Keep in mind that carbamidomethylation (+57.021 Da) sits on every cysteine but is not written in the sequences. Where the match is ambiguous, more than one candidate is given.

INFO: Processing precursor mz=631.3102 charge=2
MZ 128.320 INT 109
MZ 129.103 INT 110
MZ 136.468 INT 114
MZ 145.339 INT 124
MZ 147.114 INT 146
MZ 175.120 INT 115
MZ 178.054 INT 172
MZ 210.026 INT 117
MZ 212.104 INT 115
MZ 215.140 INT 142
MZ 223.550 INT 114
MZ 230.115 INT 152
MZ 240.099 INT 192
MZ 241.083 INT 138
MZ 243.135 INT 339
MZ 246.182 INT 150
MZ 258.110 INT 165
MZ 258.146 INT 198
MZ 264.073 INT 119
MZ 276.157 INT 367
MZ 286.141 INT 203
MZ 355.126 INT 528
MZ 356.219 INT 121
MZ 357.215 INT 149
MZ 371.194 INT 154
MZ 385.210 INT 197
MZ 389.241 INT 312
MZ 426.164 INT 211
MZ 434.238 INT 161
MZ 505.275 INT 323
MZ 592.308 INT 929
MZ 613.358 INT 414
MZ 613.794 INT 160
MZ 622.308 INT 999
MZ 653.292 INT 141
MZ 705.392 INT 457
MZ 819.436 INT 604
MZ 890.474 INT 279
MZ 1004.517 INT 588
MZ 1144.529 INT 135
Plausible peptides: {"QENANLSATASR": "99%"}
Mods: none
Bonds covered: 8 of 11
From protein: Flagellar motor rotation protein MotB (motB, Q1PWX8)
Position in protein: 48-59
Observed mass: 1260.606 Da
Ions assigned:
precursor-18^2 622.308
y6 592.308
y8 819.436
y10 1004.517
b3-17 355.126
y7 705.392
y5 505.275
y9 890.474
b4-17 426.164
b2-18 240.099
b2 258.110
y4 434.238
a2 230.115
b6-17 653.292
b2-17 241.083
y1 175.120

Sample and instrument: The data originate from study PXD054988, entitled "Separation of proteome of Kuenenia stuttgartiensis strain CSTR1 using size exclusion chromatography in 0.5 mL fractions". The sample was prepared from Candidatus Kuenenia stuttgartensis. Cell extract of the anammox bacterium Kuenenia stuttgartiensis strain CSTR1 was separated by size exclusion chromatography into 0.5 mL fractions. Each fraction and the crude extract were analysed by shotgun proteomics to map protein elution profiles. Experimental condition: run type: fraction series; strain: CSTR1; material: cell extract; extract: size exclusion fraction F3 (0.5 mL); fraction: F3. Protein digestion was performed with trypsin. Data were collected with HCD fragmentation on Orbitrap Fusion.